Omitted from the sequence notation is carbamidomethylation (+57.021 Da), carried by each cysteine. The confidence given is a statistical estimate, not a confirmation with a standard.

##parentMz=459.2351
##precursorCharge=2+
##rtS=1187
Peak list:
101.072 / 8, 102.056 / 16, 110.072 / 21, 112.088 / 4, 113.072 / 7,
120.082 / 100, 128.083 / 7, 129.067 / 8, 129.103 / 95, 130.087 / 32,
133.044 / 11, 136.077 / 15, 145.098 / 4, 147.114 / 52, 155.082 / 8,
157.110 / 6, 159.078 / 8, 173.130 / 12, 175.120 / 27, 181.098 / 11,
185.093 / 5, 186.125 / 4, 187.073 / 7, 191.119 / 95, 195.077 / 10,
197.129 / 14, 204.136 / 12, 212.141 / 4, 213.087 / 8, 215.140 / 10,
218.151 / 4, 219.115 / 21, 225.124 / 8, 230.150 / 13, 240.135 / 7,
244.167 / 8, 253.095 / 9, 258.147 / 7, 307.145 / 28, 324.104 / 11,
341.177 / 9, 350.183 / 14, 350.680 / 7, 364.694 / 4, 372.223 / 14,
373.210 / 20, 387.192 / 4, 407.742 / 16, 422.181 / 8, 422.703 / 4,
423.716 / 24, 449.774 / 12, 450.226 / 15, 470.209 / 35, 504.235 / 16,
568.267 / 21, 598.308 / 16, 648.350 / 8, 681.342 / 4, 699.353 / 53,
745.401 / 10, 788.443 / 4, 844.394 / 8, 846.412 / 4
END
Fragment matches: 147.114 (y1 +K); 307.145 (y2 +C); 470.209 (y3 +Y); 598.308 (y4 +K); 699.353 (y5 +T); 350.183 (y5^2); 846.412 (y6 +F); 423.716 (y6^2); 219.115 (b2 +AF); 129.103 (y1-H2O); 130.087 (y1-NH3); 681.342 (y5-H2O); 341.177 (y5-H2O^2); 191.119 (a2); 450.226 (prec-H2O^2); 212.141 (internal TK-H2O); 230.150 (internal TK); 324.104 (internal YC); 120.082 (imm. F); 133.044 (imm. C(cam)); 136.077 (imm. Y)
Candidates:
  AFTKYCK (99%)
Molecular formula: C42H64N10O11S; Theoretical neutral mass: 916.4477 Da; Backbone bonds with an ion: 6 of 6; Protein match: Large ribosomal subunit protein uL3 (RPL3, P39023); Location: 129-135; Precursor neutral mass: 916.456 Da; Order not fixed by the main ion series: none

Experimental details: The origin of the sample is Homo sapiens. Conditions of this sample: method: Q Exactive, LC-MS/MS. Protein digestion was performed with trypsin. How were the ions fragmented? By HCD.